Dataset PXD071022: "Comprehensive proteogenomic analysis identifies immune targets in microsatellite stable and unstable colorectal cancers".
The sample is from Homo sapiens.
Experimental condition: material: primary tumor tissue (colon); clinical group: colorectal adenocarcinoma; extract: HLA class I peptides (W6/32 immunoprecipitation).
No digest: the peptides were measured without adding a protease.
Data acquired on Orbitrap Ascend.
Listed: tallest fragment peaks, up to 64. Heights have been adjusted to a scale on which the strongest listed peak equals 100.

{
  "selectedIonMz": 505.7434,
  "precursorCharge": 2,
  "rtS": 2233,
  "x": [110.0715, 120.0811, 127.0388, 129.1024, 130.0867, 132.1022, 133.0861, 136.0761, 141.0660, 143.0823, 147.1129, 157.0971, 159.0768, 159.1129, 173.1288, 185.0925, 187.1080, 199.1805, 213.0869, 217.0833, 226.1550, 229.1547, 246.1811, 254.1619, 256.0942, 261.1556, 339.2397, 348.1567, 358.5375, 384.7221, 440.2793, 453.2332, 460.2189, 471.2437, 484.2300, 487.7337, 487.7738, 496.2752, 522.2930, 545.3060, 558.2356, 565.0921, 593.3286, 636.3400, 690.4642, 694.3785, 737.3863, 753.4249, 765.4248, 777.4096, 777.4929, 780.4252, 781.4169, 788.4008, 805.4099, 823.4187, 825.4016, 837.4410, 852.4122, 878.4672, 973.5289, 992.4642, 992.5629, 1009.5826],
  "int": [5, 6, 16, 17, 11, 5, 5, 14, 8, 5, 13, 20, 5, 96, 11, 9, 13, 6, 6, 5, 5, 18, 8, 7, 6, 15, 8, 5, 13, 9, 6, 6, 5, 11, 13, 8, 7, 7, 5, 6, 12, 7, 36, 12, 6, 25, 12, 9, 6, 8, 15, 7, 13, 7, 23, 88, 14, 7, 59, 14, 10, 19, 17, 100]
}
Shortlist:
* GTDTNFEVK 0.99
Elemental formula: C43H67N11O17; Explained intensity: 19%; Bonds covered: 6 of 8; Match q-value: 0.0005; Source protein: Phospholipid scramblase 3 (PLSCR3, Q9NRY6); Residues: 217-225; Taxon: Homo sapiens; Residues the ladder does not order: G1-T2, F6-E7
Fragment annotation:
y(1)	147.1129
y(2)	246.1811
y(4)	522.2930
y(5)	636.3400
y(6)	737.3863
y(7)	852.4122
b(2)	159.0768
y(1)-H2O	129.1024
y(1)-NH3	130.0867
y(2)-NH3	229.1547
b(2)-H2O	141.0660
b(3)-H2O	256.0942
Imm-F	120.0811